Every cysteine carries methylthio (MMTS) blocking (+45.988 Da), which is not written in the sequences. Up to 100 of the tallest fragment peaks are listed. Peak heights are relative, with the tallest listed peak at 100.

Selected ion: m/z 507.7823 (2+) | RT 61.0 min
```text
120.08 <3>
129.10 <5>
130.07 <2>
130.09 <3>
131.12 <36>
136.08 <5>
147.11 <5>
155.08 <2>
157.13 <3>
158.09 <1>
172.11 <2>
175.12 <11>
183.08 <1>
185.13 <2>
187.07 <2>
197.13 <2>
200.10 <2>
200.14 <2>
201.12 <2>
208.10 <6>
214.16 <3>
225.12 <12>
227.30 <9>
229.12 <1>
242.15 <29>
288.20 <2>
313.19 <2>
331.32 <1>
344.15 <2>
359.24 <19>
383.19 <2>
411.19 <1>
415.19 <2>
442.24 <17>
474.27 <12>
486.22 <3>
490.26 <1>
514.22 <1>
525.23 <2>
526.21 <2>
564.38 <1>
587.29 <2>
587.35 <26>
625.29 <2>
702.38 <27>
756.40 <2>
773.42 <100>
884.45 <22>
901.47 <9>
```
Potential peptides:
#1 LQADLDAIR, confident, 99%
Matched intensity: 76%
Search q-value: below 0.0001
Labelled peaks: y1 +R 175.12 | y2 +I 288.20 | y3 +A 359.24 | y4 +D 474.27 | y5 +L 587.35 | y6 +D 702.38 | y7 +A 773.42 | y8 +Q 901.47 | b2 +LQ 242.15 | b3 +A 313.19 | y1-NH3 158.09 | y7-NH3 756.40 | y8-NH3 884.45 | y8-H2O^2+ 442.24 | b2-NH3 225.12 | b4-NH3 411.19 | a2 214.16 | int. AI-CO 157.13 | int. QA-CO 172.11 | int. AI 185.13 | int. AD 187.07 | int. QA 200.10 | int. DL-CO 201.12 | int. DL 229.12 | int. DLD 344.15 | int. ADLD 415.19

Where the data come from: The sample was taken from Arabidopsis thaliana. Sample conditions: strain: Col-0; material: seedlings, 7-day-old; extract: streptavidin pull-down of biotinylated proteins, on-bead trypsin digest. The sample was digested using trypsin. Instrument and fragmentation method: Orbitrap Exploris 480, HCD.